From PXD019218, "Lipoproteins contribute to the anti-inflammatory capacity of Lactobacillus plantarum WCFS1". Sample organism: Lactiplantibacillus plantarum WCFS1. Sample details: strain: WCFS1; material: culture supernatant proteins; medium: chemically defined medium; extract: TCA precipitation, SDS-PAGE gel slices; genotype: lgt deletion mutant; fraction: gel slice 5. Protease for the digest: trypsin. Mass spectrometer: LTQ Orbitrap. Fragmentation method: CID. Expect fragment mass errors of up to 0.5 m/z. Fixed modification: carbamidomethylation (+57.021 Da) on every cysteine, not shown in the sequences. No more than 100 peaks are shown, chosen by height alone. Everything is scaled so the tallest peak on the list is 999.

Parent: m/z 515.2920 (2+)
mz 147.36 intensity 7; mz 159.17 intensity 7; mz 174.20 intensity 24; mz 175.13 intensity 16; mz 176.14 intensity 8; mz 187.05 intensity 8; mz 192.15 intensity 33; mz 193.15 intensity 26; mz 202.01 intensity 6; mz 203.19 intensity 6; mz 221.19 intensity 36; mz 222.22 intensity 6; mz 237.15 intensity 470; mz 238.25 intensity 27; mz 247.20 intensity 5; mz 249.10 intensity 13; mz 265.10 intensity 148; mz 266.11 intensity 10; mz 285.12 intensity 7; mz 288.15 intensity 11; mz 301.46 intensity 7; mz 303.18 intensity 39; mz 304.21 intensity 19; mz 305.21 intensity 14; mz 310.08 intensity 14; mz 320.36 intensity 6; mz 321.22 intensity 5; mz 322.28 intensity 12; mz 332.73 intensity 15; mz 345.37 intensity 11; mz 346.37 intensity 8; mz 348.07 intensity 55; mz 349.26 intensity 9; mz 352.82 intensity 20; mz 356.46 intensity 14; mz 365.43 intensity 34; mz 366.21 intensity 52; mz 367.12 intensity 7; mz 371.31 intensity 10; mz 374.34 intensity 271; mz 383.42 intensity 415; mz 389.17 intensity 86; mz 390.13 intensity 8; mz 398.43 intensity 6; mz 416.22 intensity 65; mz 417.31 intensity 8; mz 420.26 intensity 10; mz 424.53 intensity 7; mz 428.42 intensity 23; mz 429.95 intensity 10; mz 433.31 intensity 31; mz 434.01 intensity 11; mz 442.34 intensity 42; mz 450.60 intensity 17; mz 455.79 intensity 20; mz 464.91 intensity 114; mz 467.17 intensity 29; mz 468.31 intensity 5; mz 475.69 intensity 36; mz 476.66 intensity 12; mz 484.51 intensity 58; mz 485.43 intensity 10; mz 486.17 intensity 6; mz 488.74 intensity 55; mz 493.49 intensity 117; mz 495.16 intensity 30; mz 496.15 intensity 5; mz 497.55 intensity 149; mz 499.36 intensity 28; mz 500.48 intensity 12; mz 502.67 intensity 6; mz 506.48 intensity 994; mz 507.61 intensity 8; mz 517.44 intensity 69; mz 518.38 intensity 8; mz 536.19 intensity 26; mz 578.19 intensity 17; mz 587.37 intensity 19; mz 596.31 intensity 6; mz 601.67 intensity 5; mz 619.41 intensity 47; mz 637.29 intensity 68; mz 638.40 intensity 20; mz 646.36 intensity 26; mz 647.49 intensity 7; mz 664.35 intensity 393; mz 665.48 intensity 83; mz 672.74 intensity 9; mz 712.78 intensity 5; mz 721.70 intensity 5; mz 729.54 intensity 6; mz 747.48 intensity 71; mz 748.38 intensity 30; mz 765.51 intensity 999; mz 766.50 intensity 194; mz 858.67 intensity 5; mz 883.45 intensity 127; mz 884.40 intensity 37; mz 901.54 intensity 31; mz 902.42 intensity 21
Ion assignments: 303.18 is y2 +RK, 416.22 is y3 +L, 517.44 is y4 +T, 664.35 is y5 +F, 765.51 is y6 +T, 383.42 is y6^2, 464.91 is y7^2 +Y, 265.10 is b2 +TY, 366.21 is b3 +T, 883.45 is b7, 499.36 is y4-H2O, 646.36 is y5-H2O, 747.48 is y6-H2O, 374.34 is y6-H2O^2, 348.07 is b3-H2O, 495.16 is b4-H2O, 237.15 is a2, 506.48 is prec-H2O^2, 367.12 is b3+i, 417.31 is y3+i, 496.15 is b4-H2O+i, 500.48 is y4-H2O+i, 518.38 is y4+i, 647.49 is y5-H2O+i, 665.48 is y5+i, 766.50 is y6+i, 884.40 is b7+i
Ranking:
* TYTFTLRK: 99%
Chemical formula: C48H76N12O13 | Bonds covered: 7 of 7 | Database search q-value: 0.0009 | Measured neutral mass: 1028.569 Da | Order not shown by the fragments: none